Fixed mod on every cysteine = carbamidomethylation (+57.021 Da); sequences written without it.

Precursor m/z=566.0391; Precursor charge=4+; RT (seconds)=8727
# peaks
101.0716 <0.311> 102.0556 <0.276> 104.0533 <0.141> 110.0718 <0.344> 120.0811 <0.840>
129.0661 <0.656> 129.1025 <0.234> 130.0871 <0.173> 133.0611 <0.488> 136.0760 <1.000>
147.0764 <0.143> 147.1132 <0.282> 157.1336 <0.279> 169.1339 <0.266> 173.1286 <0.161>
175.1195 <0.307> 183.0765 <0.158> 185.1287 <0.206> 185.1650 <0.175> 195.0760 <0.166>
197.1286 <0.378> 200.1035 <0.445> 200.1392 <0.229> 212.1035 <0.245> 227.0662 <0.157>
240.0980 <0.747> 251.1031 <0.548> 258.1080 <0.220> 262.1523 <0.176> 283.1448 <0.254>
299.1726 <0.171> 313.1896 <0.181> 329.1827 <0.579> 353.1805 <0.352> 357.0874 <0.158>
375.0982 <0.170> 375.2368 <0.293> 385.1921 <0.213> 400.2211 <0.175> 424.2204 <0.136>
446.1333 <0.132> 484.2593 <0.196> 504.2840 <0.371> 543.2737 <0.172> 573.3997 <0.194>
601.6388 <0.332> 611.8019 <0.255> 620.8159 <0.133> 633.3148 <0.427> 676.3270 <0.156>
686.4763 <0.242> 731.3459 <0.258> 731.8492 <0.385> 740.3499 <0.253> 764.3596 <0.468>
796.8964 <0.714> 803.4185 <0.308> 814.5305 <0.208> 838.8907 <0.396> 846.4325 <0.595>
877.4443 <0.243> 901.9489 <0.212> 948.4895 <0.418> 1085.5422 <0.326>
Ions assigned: 101.0716 [Q immonium] | 102.0556 [a1] | 104.0533 [M immonium] | 110.0718 [H immonium] | 157.1336 [internal LA-CO] | 175.1195 [y1] | 185.1287 [internal LA] | 200.1035 [internal AQ] | 240.0980 [b2-H2O] | 258.1080 [b2] | 262.1523 [y2] | 299.1726 [internal AQV] | 313.1896 [internal QLA] | 353.1805 [b3-H2O] | 375.2368 [y3] | 424.2204 [b4-H2O] | 504.2840 [y4] | 543.2737 [y9++] | 611.8019 [y10++] | 633.3148 [y5] | 676.3270 [y11++] | 731.3459 [y12-H2O++] | 731.8492 [y12-NH3++] | 740.3499 [y12++] | 764.3596 [y6] | 796.8964 [y13++] | 846.4325 [y14++] | 877.4443 [y7] | 901.9489 [y15-NH3++] | 948.4895 [y8] | 1085.5422 [y9]
Likeliest peptide: EQLAQVLQEHHALMEELSR (firm)
Modifications: none | Elemental formula: C96H157N29O32S | Precursor mass error: +0.1 ppm | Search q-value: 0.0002 | Protein match: E3 ubiquitin-protein ligase CHFR (RNF8, A0A8V0ZKU3) | Species: Gallus gallus | Observed mass: 2260.127 Da

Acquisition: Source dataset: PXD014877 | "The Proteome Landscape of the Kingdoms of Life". Experimental condition: organism: Gallus gallus; fraction: high-pH fraction 7. Digestion enzyme: trypsin. Setup: Q Exactive, HCD.